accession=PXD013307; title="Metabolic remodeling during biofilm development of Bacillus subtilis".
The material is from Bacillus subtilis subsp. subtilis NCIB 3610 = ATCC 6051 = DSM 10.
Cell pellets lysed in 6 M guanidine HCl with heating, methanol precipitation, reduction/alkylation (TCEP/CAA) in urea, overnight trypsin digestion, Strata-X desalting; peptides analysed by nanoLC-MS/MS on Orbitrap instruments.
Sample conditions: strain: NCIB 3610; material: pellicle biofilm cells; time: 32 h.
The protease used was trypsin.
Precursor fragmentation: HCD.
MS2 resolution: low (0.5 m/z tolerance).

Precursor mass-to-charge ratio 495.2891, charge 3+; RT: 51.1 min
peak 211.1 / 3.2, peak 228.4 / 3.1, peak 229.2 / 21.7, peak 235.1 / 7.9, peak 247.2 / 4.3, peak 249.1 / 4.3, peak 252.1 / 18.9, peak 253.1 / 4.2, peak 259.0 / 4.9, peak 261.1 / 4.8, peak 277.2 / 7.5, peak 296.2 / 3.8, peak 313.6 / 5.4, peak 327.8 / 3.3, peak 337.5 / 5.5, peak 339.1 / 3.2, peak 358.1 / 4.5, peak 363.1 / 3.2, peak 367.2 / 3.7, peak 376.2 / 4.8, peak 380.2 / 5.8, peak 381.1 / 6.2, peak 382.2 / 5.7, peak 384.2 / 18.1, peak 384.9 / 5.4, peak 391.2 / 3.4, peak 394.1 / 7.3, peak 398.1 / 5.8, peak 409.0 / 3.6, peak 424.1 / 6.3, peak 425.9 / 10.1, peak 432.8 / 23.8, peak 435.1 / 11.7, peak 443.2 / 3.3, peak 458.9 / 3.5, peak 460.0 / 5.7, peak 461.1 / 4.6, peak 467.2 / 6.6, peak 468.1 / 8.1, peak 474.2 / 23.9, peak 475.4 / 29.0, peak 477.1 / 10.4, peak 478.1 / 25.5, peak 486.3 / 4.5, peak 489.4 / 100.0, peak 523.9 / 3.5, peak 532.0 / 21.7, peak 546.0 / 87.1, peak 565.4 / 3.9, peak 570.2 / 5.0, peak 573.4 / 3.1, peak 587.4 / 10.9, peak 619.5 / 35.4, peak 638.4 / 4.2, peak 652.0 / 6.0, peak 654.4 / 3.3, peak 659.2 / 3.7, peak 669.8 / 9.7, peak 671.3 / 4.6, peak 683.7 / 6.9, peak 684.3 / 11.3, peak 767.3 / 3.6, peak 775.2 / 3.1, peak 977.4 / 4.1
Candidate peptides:
1. RRPMILPIIM[+15.9949]EV (0.99)
Calculated monoisotopic mass: 1482.8415 Da
Share of listed intensity explained: 31%
Organism: Bacillus subtilis
Order not fixed by the main ion series: R1-I5
Peak assignments: {"y2": 247.2, "y3": 394.1, "b5": 654.4, "b6(2+)": 384.2, "b7(2+)": 432.8, "b9(2+)": 546.0, "b10(2+)": 619.5, "b11(2+)": 684.3, "y2-18": 229.2, "b2-17": 296.2}